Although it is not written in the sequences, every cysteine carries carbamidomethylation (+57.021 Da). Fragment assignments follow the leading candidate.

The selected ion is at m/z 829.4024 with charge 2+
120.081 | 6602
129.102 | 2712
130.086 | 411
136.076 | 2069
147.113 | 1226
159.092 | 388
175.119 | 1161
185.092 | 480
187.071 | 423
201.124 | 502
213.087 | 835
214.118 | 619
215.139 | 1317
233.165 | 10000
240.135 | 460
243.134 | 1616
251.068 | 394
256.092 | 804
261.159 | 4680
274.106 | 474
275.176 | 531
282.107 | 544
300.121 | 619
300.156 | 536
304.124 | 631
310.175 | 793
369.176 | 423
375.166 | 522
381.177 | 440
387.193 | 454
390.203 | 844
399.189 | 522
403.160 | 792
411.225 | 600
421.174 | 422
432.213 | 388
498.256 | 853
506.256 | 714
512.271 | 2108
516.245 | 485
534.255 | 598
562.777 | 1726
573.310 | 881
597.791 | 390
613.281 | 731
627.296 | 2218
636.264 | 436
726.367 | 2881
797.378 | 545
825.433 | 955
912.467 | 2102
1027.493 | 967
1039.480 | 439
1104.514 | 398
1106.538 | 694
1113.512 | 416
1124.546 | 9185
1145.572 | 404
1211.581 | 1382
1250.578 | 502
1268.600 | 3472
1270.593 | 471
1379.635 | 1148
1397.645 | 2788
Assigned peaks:
233.165: a2+
1124.546: y10+
120.081: Imm-F
261.159: b2+
1268.600: y12+
726.367: y6+
1397.645: y13+
129.102: y1-H2O+
627.296: y5+
512.271: y4+
912.467: y8+
136.076: Imm-Y
562.777: y10++
243.134: internal LE
1211.581: y11+
215.139: internal LE-CO
147.113: y1+
1379.635: y13-H2O+
1027.493: y9+
825.433: y7+
498.256: internal PDSVV
390.203: b3+
213.087: internal PD
310.175: y2+
613.281: internal PDSVVD
1106.538: y10-H2O+
300.121: internal SPD
411.225: y3+
534.255: b5+
282.107: internal SPD-H2O
300.156: internal LEG
399.189: internal PDSV
1250.578: y12-H2O+
516.245: b5-H2O+
185.092: internal SP
187.071: internal EG
130.086: y1-NH3+
First choice: FLEGSPDSVVDTTYK - high
Explained intensity: 83% | Backbone bonds with an ion: 13 of 14 | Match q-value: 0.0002 | Precursor neutral mass: 1656.790 Da | Residues whose order the peaks leave open: F1-L2

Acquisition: The sample was prepared from Pocillopora acuta. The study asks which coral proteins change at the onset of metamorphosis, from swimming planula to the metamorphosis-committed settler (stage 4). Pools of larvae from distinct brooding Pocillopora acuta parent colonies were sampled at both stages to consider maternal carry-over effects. Experimental condition: material: whole larvae (pool of 10); time: stage 4 settler. Proteolysis was carried out with trypsin. The spectra come from Q Exactive HF, and fragmentation was by HCD.